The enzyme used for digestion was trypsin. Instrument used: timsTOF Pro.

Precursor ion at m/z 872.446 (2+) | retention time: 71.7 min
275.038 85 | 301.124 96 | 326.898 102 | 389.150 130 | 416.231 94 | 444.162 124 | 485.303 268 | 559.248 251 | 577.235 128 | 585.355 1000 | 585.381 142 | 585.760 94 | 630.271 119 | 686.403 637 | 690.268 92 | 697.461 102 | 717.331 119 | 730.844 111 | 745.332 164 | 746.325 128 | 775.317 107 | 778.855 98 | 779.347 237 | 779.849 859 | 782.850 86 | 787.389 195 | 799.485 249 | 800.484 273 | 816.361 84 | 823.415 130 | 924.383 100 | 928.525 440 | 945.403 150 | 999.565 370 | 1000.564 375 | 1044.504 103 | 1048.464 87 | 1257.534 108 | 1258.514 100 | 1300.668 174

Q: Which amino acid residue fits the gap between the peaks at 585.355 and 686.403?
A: The separation is 101.048, consistent with threonine (T) at residue mass 101.048.

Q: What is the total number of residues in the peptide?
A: 15 residues long.

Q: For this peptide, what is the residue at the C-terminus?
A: That is lysine (K).

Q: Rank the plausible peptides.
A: VALC[Carbamidomethyl]N[Deamidated]WAELTPEVLK
How sure: 99%
Could also be: -

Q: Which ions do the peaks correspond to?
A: 559.248: b5, 585.355: y5, 686.403: y6, 717.331: a6, 730.844: y12++, 745.332: b6, 787.389: y13++, 799.485: y7, 816.361: b7, 928.525: y8, 945.403: b8, 999.565: y9, 1000.564: y9 isotope, 1300.668: y11

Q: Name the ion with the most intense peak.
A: It is y5 at m/z 585.355: the last 5 residues (PEVLK), charge 1+.